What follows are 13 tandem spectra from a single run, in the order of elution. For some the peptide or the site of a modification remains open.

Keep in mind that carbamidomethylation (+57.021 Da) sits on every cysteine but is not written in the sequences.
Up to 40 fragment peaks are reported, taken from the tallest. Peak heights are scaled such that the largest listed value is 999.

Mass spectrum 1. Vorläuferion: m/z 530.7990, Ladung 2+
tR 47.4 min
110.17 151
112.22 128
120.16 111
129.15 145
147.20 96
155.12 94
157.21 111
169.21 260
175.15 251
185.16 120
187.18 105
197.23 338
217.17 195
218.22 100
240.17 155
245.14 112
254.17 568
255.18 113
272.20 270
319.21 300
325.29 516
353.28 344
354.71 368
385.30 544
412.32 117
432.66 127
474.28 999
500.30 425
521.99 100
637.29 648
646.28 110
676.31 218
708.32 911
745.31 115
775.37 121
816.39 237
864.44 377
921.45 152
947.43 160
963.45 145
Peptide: (+26)-IGGVAHDLPR
Posterior probability: 55%
Identified fragments:
  175.15 y1
  272.20 y2
  385.30 y3
  500.30 y4
  637.29 y5
  319.21 y5 2+
  708.32 y6
  354.71 y6 2+
  864.44 y8
  432.66 y8 2+
  921.45 y9
  197.23 b2
  254.17 b3
  353.28 b4
  676.31 b7
  157.21 y1-H2O
  112.22 a1
  169.21 a2
  521.99 precursor-H2O 2+
  110.17 immonium H

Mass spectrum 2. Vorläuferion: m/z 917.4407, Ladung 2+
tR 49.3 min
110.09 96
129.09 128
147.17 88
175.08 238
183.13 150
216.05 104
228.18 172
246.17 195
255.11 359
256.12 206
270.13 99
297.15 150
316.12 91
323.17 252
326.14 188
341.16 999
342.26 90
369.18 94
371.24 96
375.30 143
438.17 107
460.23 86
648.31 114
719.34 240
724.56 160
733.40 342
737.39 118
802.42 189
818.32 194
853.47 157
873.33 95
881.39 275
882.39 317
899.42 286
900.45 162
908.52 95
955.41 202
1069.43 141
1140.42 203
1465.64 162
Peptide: AD(-h2o)SLPLDANHVNTEEAR
Posterior probability: 55%
Other candidates: ADS(-h2o)LPLDANHVNTEEAR (30%)
Positional isomers that this scan does not fully resolve.
Identified fragments for the leading candidate:
  175.08 y1
  246.17 y2
  375.30 y3
  719.34 y6
  818.32 y7
  955.41 y8
  1069.43 y9
  1140.42 y10
  1465.64 y13
  733.40 y13 2+
  882.39 y16 2+
  369.18 b4
  724.56 y13-H2O 2+
  341.16 a4
  438.17 a5
  737.39 a8
  228.18 y2-H2O or a3
  908.52 precursor-H2O 2+
  110.09 immonium H

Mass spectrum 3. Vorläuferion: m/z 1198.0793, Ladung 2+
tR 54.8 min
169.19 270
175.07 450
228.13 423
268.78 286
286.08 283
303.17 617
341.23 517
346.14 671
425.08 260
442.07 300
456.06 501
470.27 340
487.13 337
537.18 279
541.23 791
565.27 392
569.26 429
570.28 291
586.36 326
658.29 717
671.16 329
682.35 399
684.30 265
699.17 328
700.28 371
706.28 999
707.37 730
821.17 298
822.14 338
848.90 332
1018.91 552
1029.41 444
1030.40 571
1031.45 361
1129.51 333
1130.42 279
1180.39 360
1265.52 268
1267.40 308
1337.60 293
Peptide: VGSDNLLMINAHVAHDCTVGNR via the M+2 peak
Posterior probability: 50%
Other candidates: VGSDNLLMINAHVAHDCTVGN(deam)R via the M+1 peak (25%); VGSDN(deam)LLMINAHVAHDCTVGNR via the M+1 peak (5%); VGSDNLLMIN(deam)AHVAHDCTVGNR via the M+1 peak (5%)
Either deamidation, or the instrument picked a heavier isotope.
Identified fragments for the leading candidate:
  175.07 y1
  346.14 y3
  706.28 y6
  821.17 y7
  1029.41 y9
  586.36 b6
  699.17 b7
  341.23 b4-H2O
  456.06 b5-NH3
  569.26 b6-NH3
  682.35 b7-NH3
  1265.52 y11 or b12

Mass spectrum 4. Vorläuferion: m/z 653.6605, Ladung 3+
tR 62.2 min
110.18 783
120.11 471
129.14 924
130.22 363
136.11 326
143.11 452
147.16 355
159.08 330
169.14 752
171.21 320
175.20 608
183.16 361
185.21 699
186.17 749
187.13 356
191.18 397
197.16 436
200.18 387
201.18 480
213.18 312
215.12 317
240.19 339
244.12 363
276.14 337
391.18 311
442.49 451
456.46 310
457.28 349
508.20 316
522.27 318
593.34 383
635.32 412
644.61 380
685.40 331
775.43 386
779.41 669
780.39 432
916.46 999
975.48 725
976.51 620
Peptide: SMEKPSDHAPVWATFRV via the M+1 peak
Posterior probability: 90%
Identified fragments:
  522.27 y4
  593.34 y5
  779.41 y6
  975.48 y8
  775.43 b7
  191.18 a2
  110.18 immonium H
  120.11 immonium F
  159.08 immonium W
  780.39 y6 M+1

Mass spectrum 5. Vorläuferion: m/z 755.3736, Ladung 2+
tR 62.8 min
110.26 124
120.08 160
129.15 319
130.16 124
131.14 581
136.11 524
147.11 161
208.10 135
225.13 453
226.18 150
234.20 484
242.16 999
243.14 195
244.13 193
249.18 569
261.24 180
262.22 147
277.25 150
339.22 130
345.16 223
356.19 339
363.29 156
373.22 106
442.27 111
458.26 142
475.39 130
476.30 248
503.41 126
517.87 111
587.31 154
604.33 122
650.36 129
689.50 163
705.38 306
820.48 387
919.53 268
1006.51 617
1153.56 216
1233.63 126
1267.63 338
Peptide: LQNFSVDTQLESK via the M+1 peak
Posterior probability: 65%
Other candidates: LQ(deam)NFSVDTQLESK (10%); LQN(deam)FSVDTQLESK (10%)
Identified fragments for the leading candidate:
  147.11 y1
  234.20 y2
  363.29 y3
  476.30 y4
  604.33 y5
  705.38 y6
  820.48 y7
  919.53 y8
  1006.51 y9
  1153.56 y10
  1267.63 y11
  242.16 b2
  356.19 b3
  503.41 b4
  129.15 y1-H2O
  345.16 y3-H2O
  458.26 y4-H2O
  587.31 y5-NH3
  225.13 b2-NH3
  339.22 b3-NH3
  689.50 b6 or y12-H2O 2+
  120.08 immonium F

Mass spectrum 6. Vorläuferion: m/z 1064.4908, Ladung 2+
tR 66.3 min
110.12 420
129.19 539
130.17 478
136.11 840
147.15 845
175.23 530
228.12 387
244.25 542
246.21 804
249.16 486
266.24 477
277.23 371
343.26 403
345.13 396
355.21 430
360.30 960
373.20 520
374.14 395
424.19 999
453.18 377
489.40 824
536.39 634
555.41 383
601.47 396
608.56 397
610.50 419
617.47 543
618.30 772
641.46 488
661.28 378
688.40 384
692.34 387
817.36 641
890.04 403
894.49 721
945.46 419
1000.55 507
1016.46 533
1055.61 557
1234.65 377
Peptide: YGENSHQ(deam)QAAFYIEENVK
Posterior probability: 80%
Other candidates: YGEN(deam)SHQQAAFYIEENVK (10%)
Positional isomers that this scan does not fully resolve.
Identified fragments for the leading candidate:
  147.15 y1
  246.21 y2
  360.30 y3
  489.40 y4
  618.30 y5
  894.49 y7
  890.04 y15 2+
  688.40 b6
  817.36 b7
  945.46 b8
  1016.46 b9
  1234.65 b11
  129.19 y1-H2O
  228.12 y2-H2O
  1055.61 precursor-H2O 2+
  110.12 immonium H

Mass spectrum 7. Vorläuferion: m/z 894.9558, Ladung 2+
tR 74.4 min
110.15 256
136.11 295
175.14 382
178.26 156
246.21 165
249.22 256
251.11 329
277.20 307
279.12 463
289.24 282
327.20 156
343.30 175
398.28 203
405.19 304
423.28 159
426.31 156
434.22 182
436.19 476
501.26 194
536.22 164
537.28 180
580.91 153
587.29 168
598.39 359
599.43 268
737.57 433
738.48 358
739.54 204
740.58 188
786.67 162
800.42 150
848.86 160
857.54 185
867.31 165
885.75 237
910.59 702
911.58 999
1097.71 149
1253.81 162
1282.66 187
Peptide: DYSGLLNDPNTPLVNR via the M+1 peak
Posterior probability: 95%
Identified fragments:
  175.14 y1
  289.24 y2
  501.26 y4
  598.39 y5
  910.59 y8
  279.12 b2
  423.28 b4
  536.22 b5
  405.19 b4-H2O
  251.11 a2
  885.75 precursor-H2O 2+
  136.11 immonium Y

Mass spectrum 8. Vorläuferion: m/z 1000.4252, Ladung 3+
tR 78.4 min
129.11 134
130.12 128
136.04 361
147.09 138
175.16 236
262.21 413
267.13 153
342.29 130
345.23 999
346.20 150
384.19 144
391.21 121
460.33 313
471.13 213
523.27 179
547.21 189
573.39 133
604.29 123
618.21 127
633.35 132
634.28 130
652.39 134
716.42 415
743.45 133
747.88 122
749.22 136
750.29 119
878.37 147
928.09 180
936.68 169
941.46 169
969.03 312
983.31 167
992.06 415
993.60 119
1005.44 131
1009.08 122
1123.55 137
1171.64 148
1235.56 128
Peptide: unassigned

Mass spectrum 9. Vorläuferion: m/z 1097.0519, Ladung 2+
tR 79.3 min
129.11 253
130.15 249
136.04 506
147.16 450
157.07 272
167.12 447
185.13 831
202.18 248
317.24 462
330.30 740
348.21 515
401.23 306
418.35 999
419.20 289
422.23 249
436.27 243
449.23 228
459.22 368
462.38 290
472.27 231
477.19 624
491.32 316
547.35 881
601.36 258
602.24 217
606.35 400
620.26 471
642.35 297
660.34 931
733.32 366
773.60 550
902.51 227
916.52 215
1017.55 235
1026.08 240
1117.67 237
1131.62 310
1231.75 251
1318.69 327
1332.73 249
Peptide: AAPSYEE(me)LSNSQELLETGIK
Posterior probability: 65%
Other candidates: AAPSYEELSNSQE(me)LLETGIK (15%); AAPSYE(me)ELSNSQELLETGIK (5%)
Positional isomers that this scan does not fully resolve.
Identified fragments for the leading candidate:
  147.16 y1
  317.24 y3
  418.35 y4
  547.35 y5
  660.34 y6
  773.60 y7
  902.51 y8
  1117.67 y10
  1231.75 y11
  1318.69 y12
  1026.08 y18 2+
  129.11 y1-H2O
  401.23 y4-NH3
  642.35 y6-H2O
  472.27 b5-H2O
  601.36 b6-H2O
  462.38 a5
  136.04 immonium Y
  419.20 y4 M+1

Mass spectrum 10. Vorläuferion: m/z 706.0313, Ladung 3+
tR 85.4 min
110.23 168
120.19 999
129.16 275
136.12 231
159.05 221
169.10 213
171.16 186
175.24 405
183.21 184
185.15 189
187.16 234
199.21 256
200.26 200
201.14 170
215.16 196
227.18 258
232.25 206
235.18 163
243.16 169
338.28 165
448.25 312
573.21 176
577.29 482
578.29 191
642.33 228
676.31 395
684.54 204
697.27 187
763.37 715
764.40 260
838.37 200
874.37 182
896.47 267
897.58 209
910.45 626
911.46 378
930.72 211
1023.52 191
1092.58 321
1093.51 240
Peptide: KFLESFSGPVIFSVESEGR via the M+1 peak
Posterior probability: 99%
Identified fragments:
  175.24 y1
  232.25 y2
  448.25 y4
  577.29 y5
  676.31 y6
  763.37 y7
  910.45 y8
  1023.52 y9
  896.47 b8
  1092.58 b10
  215.16 y2-NH3
  120.19 immonium F
  578.29 y5 M+1
  764.40 y7 M+1
  911.46 y8 M+1
  1093.51 b10 M+1

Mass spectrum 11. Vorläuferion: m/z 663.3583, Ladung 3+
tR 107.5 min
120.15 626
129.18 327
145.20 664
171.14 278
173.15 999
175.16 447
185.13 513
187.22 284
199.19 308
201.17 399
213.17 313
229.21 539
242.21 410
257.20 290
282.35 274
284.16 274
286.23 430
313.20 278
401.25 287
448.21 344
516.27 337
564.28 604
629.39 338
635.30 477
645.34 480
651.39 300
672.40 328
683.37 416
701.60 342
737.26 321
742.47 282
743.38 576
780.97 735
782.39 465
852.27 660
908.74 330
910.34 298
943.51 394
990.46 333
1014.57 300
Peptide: TAIE(me)SALNALETALKGEDK
Posterior probability: 40%
Identified fragments:
  448.21 y4
  990.46 y9
  645.34 y12 2+
  701.60 y13 2+
  737.26 y14 2+
  852.27 y16 2+
  908.74 y17 2+
  173.15 b2
  286.23 b3
  516.27 b5
  564.28 b11 2+
  742.47 y7-H2O
  401.25 a4

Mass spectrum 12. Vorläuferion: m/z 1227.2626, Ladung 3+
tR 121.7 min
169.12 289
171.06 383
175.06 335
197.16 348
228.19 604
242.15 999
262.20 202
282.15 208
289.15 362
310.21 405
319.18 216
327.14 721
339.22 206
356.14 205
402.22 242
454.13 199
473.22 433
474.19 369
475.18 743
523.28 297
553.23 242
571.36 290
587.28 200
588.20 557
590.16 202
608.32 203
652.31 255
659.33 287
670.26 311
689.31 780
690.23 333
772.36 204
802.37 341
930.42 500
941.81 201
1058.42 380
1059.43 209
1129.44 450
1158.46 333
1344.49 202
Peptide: ELPTQFGAGNTINLQLNDEDFTMAQQITDAINR via the M+1 peak
Posterior probability: 40%
Other candidates: ELPTQFGAGNTIN(deam)LQLNDEDFTMAQQITDAINR (15%); ELPTQFGAGN(deam)TINLQLNDEDFTMAQQITDAINR (10%); ELPTQ(deam)FGAGNTINLQLNDEDFTMAQQITDAINR (10%)
Either deamidation, or the instrument picked a heavier isotope.
Identified fragments for the leading candidate:
  175.06 y1
  289.15 y2
  402.22 y3
  473.22 y4
  588.20 y5
  689.31 y6
  802.37 y7
  930.42 y8
  1058.42 y9
  1129.44 y10
  690.23 y6 M+1
  1059.43 y9 M+1

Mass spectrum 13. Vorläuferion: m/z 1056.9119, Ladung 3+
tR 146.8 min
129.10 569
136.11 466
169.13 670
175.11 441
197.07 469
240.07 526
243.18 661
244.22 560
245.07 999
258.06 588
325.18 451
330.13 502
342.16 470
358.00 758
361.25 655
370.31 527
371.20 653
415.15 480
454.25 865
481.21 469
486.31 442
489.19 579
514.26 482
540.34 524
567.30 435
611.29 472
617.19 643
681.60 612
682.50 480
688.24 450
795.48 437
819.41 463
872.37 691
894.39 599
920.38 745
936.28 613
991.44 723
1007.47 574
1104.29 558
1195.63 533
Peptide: IGIGIAQGLALGANLPM(ox)IGVSTLATMAQGAWR via the M+1 peak
Posterior probability: 90%
Identified fragments:
  175.11 y1
  361.25 y2
  489.19 y4
  617.19 y5
  688.24 y6
  819.41 y7
  920.38 y8
  991.44 y9
  1104.29 y10
  454.25 b5
  894.39 b10
  1007.47 b11

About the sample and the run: This sample is of Salmonella phage SPN3US origin. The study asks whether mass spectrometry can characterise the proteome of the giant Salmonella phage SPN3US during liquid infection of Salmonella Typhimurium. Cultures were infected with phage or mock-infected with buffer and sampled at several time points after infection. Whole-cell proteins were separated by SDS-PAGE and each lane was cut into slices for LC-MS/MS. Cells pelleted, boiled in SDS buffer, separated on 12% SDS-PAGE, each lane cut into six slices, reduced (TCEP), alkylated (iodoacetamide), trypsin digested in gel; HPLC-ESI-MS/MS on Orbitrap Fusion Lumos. The sample: material: cells; medium: M9CA medium with glucose. Protein cleavage by trypsin. The data come from Orbitrap Fusion Lumos. Fragment masses are of low resolution, good to about 0.5 m/z.